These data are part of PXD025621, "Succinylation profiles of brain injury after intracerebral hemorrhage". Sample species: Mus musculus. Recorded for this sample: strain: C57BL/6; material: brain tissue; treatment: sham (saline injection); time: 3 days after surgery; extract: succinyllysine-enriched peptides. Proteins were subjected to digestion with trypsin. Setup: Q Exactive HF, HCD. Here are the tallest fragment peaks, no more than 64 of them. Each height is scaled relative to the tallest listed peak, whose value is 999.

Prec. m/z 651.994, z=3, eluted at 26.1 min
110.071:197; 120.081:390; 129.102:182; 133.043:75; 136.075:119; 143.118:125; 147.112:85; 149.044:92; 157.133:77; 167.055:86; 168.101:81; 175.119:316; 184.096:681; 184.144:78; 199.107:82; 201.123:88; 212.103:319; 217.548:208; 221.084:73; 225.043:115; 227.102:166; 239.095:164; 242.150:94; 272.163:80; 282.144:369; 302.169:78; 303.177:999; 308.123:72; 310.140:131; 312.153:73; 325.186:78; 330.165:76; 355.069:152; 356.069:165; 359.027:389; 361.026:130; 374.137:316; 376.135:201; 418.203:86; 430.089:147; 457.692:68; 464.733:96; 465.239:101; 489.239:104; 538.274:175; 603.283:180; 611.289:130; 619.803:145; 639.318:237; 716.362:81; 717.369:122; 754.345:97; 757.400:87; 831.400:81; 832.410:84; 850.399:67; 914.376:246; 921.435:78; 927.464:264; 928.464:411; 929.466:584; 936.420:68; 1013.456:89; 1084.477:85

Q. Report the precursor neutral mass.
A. Neutral mass = 3 × (m/z − 1.00728) = 1952.960 Da.

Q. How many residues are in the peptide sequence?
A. 17 residues.

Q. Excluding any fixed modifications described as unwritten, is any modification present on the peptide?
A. Yes, it carries succinylation on K1 and carbamidomethylation on C11.

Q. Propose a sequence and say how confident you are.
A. K(succ)TTGLVGLAVC(cam)DTPHER, probability 0.99

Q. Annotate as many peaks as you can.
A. 110.071 is Imm-H; 133.043 is Imm-C(cam); 175.119 is y1; 201.123 is a1; 302.169 is a2; 312.153 is b2-18; 330.165 is b2; 457.692 is y7^2; 538.274 is y4; 639.318 is y5; 754.345 is y6; 757.400 is b7; 914.376 is y7; 1084.477 is y9

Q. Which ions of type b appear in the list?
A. b2 and b7.